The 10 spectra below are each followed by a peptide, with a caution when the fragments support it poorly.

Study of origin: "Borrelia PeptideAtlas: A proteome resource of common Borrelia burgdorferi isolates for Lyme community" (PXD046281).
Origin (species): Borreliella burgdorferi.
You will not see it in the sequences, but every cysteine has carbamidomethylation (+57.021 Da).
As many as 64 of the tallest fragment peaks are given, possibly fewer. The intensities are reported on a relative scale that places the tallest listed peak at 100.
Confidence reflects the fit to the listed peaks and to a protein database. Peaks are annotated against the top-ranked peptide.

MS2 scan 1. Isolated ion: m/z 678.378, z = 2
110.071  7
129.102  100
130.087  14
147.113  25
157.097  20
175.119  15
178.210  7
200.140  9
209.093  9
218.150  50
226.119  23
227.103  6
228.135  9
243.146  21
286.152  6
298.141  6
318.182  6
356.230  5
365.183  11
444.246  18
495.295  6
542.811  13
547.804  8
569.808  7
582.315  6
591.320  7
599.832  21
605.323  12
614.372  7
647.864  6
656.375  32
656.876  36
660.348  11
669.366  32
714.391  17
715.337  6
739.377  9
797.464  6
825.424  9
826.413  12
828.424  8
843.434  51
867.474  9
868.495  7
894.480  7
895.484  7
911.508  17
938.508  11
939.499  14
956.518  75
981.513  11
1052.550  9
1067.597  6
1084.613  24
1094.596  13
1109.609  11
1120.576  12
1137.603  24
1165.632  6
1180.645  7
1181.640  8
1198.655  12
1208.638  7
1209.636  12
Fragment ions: no assignments
Peptide matches: none found

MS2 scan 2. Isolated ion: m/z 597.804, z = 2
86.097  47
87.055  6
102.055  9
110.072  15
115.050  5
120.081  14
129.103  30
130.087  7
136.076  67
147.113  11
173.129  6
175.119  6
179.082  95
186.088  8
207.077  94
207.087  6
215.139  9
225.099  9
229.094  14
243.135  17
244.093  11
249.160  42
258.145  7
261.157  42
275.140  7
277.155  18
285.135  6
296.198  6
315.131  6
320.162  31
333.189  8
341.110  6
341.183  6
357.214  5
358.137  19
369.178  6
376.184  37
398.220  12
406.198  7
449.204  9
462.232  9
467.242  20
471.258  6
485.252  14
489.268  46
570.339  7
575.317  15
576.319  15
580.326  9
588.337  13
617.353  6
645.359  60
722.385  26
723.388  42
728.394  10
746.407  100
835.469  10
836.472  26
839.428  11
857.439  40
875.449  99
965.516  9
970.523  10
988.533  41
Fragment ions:
* 746.407 = y8
* 875.449 = y9
* 136.076 = imm. Y
* 645.359 = y7
* 86.097 = imm. L/I
* 489.268 = y5
* 261.157 = y3
* 988.533 = y10
* 857.439 = y9-H2O
* 376.184 = y4
* 129.103 = y1-H2O
* 243.135 = LE internal
* 588.337 = y6
* 147.113 = y1
* 728.394 = y8-H2O
* 970.523 = y10-H2O
* 102.055 = imm. E
* 215.139 = LE-CO internal
* 130.087 = y1-NH3
* 258.145 = TGV internal
* 87.055 = GG-CO internal
* 471.258 = y5-H2O
* 115.050 = GG internal
Peptide matches:
#1 (ac)-YLETGVLDGGK picked at isotope +1 (90%)

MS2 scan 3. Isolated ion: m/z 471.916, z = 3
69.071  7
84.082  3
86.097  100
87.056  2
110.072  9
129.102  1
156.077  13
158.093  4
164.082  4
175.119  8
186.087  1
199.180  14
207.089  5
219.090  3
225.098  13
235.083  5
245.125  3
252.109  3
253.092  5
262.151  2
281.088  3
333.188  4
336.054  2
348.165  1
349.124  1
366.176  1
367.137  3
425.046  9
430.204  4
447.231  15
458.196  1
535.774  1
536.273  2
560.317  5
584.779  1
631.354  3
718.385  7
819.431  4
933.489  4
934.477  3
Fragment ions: no assignments
Peptide matches: unidentified

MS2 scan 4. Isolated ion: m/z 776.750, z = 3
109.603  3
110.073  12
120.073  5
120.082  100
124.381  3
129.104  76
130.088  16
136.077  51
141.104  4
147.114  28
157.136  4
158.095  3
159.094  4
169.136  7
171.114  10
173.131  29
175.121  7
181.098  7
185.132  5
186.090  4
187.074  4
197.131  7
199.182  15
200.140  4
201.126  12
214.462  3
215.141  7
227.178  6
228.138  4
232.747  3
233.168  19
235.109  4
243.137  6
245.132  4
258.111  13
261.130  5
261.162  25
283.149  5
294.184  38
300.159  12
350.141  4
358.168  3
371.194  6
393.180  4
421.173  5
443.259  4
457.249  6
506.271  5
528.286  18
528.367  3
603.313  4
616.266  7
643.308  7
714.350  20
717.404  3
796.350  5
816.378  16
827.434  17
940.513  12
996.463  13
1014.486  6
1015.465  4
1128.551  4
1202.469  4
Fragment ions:
* 120.082 = imm. F
* 129.104 = y1-H2O
* 136.077 = imm. Y
* 294.184 = y2
* 173.131 = a2
* 147.114 = y1
* 261.162 = LF internal
* 714.350 = y6
* 233.168 = LF-CO internal
* 528.286 = y4
* 827.434 = y7
* 130.088 = y1-NH3
* 816.378 = b7
* 199.182 = LL-CO internal
* 258.111 = ADA internal
* 996.463 = b9-H2O
* 201.126 = b2
* 300.159 = LAD internal
* 940.513 = y8
* 215.141 = TL internal
* 197.131 = TL-H2O internal
* 643.308 = y5
* 227.178 = LL internal
* 1014.486 = b9
* 371.194 = LADA internal
* 457.249 = y3
* 185.132 = LA internal
* 421.173 = ADAY internal
* 235.109 = AY internal
* 350.141 = DAY internal
* 443.259 = b4
* 157.136 = LA-CO internal
* 187.074 = AD internal
Peptide matches:
#1 SIKNEEDPTLLFLLADAYFK picked at isotope +1 (90%)

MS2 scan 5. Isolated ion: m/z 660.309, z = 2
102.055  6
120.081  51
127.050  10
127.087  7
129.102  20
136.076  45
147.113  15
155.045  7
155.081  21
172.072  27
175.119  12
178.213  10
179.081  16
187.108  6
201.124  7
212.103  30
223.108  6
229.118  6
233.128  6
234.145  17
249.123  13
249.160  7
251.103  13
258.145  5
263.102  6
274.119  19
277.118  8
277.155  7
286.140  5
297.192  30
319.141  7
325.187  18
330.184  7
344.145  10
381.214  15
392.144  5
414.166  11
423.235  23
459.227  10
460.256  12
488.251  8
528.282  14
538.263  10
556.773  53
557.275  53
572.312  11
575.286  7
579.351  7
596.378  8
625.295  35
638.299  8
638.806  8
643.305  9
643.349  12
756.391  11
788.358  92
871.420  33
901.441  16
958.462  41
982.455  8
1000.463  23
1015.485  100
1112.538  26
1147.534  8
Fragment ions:
* 1015.485 = y9
* 788.358 = y6
* 557.275 = y10(2+) 13C
* 556.773 = y10(2+)
* 120.081 = imm. F
* 136.076 = imm. Y
* 958.462 = y8
* 625.295 = y5
* 212.103 = PGG internal
* 1112.538 = y10
* 423.235 = y3
* 155.081 = PG internal
* 325.187 = PGGL internal
* 901.441 = y7
* 249.123 = TF internal
* 251.103 = YS internal
* 175.119 = y1
* 538.263 = y4
* 488.251 = PGGLY internal
* 249.160 = LY-CO internal
* 127.087 = PG-CO internal
* 575.286 = PGGLYS internal
* 277.155 = LY internal
* 223.108 = YS-CO internal
Peptide matches:
#1 (ac)-YPGGLYSDTFR picked at isotope +2 (90%)

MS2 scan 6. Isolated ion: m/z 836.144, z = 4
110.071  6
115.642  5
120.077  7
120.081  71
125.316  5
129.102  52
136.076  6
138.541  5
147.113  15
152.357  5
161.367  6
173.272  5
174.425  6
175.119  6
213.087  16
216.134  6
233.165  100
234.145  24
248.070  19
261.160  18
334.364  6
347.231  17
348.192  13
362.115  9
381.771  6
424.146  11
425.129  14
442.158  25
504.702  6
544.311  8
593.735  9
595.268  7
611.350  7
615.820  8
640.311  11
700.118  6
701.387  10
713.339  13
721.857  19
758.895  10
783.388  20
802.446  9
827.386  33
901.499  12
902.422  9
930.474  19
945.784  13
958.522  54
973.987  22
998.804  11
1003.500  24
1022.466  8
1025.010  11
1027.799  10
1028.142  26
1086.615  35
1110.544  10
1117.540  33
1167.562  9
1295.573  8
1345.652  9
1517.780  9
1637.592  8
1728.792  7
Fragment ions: no assignments
Peptide matches: unassigned

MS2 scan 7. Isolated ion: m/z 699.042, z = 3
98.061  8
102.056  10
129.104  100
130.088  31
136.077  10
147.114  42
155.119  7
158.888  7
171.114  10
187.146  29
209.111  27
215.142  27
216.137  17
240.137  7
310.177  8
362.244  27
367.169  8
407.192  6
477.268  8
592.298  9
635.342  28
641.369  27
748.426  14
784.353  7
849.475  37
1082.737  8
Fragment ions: no assignments
Peptide matches: no confident match

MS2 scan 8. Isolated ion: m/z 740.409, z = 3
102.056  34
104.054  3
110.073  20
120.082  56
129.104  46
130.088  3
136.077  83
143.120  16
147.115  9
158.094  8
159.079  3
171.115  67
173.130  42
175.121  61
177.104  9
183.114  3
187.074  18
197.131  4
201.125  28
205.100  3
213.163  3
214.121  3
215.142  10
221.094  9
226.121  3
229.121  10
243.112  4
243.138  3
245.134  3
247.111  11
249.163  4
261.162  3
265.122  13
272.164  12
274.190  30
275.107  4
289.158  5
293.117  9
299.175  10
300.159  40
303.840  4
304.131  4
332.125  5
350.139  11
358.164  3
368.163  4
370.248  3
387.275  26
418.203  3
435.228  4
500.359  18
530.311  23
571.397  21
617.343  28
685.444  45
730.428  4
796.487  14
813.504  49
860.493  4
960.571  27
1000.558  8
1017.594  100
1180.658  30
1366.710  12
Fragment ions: no assignments
Peptide matches: no confident match

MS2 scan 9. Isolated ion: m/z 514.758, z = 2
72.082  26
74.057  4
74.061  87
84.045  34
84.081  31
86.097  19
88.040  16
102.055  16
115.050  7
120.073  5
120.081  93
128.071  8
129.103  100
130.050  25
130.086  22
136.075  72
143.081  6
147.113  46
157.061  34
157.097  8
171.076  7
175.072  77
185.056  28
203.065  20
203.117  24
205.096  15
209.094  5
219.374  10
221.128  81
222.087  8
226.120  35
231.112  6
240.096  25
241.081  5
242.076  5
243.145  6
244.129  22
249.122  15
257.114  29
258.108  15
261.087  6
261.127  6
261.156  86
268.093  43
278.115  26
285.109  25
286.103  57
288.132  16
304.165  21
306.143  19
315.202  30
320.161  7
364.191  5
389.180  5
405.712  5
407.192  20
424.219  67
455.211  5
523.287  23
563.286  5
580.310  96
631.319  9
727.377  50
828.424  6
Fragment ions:
* 129.103 = y1-H2O
* 261.156 = y2
* 136.075 = imm. Y
* 424.219 = y3
* 147.113 = y1
* 84.081 = imm. K-NH3
* 72.082 = imm. V
* 130.050 = b1
* 523.287 = y4
* 130.086 = y1-NH3
* 244.129 = y2-NH3
* 407.192 = y3-NH3
* 102.055 = a1
* 88.040 = imm. D
* 243.145 = y2-H2O
* 261.087 = b2
Peptide matches:
#1 (ac)-SMKDVYNK picked at isotope +2 (99%)

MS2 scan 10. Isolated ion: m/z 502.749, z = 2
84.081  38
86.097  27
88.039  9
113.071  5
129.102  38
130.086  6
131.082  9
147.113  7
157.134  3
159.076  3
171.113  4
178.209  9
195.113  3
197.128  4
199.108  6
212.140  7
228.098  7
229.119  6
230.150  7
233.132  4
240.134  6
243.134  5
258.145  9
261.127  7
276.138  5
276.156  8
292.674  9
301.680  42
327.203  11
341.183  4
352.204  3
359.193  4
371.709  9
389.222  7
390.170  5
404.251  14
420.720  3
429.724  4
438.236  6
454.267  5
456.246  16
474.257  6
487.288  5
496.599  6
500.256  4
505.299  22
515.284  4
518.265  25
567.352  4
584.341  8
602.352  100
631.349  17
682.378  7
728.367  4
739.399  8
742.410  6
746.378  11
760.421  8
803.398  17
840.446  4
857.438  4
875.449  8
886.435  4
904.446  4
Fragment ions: no assignments
Peptide matches: no confident match